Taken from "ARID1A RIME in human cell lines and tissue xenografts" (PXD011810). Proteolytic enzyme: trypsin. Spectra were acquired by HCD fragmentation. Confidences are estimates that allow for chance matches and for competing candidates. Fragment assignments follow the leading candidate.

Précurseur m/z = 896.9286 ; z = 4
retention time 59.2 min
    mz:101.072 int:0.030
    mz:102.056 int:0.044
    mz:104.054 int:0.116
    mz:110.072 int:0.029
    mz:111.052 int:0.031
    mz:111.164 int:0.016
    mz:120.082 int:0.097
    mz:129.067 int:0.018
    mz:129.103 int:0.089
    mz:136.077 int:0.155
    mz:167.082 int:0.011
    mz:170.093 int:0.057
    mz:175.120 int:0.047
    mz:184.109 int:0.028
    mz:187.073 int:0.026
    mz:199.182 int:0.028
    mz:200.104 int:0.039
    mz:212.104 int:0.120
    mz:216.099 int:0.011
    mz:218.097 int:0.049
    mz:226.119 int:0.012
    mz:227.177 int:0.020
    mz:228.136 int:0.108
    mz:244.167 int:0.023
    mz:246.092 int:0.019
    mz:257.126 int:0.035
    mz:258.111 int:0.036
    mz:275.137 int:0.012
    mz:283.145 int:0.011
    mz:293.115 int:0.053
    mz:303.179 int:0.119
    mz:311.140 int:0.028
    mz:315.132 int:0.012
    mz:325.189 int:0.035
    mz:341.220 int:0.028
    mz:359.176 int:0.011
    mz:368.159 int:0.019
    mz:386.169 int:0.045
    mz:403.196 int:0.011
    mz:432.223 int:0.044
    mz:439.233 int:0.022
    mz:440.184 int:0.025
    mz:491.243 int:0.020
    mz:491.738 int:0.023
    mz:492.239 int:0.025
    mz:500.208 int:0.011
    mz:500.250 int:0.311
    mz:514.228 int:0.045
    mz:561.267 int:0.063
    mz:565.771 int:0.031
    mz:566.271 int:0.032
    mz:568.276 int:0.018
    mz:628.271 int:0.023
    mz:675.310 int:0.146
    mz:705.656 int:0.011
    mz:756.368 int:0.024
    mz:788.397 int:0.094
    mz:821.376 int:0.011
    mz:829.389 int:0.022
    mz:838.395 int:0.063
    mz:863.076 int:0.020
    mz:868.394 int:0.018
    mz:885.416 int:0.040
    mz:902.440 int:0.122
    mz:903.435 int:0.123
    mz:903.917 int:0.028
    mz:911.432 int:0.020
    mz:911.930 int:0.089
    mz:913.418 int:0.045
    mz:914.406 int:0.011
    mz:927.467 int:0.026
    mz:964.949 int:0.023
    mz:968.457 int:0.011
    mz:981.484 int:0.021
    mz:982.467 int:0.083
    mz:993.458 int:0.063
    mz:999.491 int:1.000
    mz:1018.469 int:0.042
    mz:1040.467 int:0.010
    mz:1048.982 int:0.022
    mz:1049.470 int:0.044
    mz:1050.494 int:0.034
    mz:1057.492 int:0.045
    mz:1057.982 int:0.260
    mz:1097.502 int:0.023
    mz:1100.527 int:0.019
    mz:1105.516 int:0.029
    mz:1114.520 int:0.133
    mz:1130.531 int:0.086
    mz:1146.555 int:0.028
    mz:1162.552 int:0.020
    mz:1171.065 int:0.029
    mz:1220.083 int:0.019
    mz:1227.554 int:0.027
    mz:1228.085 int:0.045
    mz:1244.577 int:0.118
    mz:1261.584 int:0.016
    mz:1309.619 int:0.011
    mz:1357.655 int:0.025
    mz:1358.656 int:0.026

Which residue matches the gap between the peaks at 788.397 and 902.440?
gap=114.043; residue=asparagine (N); residue mass=114.043

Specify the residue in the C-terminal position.
The residue is arginine (R).

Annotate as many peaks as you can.
y1+ +R 175.120
y2+ +Q 303.179
y3+ +E 432.223
y4+ +E 561.267
y5+ +N 675.310
y6+ +L 788.397
y7+ +N 902.440
y8+ +P 999.491
y8++ 500.250
y9+ +M 1130.531
y9++ 565.771
y10+ +N 1244.577
y11+ +L 1357.655
y19++ 1162.552
y20++ +D 1220.083
b2+ +AD 187.073
b3+ +A 258.111
b4+ +Q 386.169
b5+ +Q 514.228
b6+ +N 628.271
b7+ +K 756.368
b8+ +F 903.435
b9+ +N[Deamidated] 1018.469
b10+ +K 1146.555
b11+ +D 1261.584
b15++ 838.395
b16++ +F 911.930
b17++ +Y 993.458
b18++ +E 1057.982
b18+++ 705.656
b19++ +I 1114.520
b20++ +L 1171.065
b21++ +N 1228.085
y8-H2O+ 981.484
y8-NH3+ 982.467
y8-H2O++ 491.243
y8-NH3++ 491.738
y10-NH3+ 1227.554
b4-H2O+ 368.159
b15-H2O++ 829.389
b18-H2O++ 1048.982
b18-NH3++ 1049.470
b19-H2O++ 1105.516
int(PN-CO) 184.109
int(IL-CO) 199.182
int(AQ) 200.104
int(PN) 212.104
int(QS) 216.099
int(NM-CO) 218.097
int(IL) 227.177
int(LN) 228.136
int(NM) 246.092
int(QQ) 257.126
int(FY-CO) 283.145
int(YE) 293.115
int(FY) 311.140
int(DAQ) 315.132
int(PNL) 325.189
int(ILN) 341.220
int(LNM) 359.176
int(PNLN) 439.233
int(FYE) 440.184
int(PNLNE) 568.276
Q immonium 101.072
E immonium 102.056
M immonium 104.054
F immonium 120.082
Y immonium 136.077
y8-NH3++ M+1 492.239
y9++ M+1 566.271
y11+ M+1 1358.656

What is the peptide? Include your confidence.
ADAQQNKFN[Deamidated]KDQQSAFYEILNMPNLNEEQR, probability 0.95

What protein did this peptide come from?
Immunoglobulin G-binding protein A (spa, P38507, Staphylococcus aureus), residues 93 to 122.